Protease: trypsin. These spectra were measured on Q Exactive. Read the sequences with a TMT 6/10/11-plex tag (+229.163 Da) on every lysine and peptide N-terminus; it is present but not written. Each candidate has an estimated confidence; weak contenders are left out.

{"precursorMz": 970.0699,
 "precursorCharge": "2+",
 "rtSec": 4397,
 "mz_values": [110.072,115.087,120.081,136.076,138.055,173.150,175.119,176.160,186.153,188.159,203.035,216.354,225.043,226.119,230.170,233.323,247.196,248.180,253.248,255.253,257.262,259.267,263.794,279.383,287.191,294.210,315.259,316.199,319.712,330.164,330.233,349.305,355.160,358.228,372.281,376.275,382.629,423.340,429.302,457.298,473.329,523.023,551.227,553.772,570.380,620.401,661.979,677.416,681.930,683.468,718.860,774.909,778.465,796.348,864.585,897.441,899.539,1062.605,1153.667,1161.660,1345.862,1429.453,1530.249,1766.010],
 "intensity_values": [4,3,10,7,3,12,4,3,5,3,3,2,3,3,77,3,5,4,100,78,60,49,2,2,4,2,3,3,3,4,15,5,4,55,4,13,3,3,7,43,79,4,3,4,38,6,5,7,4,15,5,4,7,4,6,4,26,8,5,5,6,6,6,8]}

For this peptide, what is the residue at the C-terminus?
K (lysine).

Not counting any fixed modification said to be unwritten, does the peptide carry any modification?
Nope.

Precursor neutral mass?
1938.125 Da, where the mass equals 2 times (m/z − 1.00728).

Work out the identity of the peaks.
473.329  y2
230.170  intact tag
358.228  b1
457.298  b2
570.380  b3
899.539  b6
683.468  b4
330.233  a1
376.275  y1
120.081  immonium F
1062.605  b7
429.302  a2
136.076  immonium Y
677.416  y4
778.465  y5
620.401  y3
1161.660  b8
330.164  internal LTD

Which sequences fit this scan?
1) QVILTDYVTGFPK, very high, 99%

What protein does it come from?
Enoyl reductase (ER) domain-containing protein (KIW84_046223, A0A9D4XLD4, Pisum sativum), residues 9 to 21.

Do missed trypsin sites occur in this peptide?
Zero missed sites.

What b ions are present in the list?
b1, b2, b3, b4, b6, b7 and b8.

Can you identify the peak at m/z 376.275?
Peak m/z 376.275 -> y1: the last residue (K), charge 1+.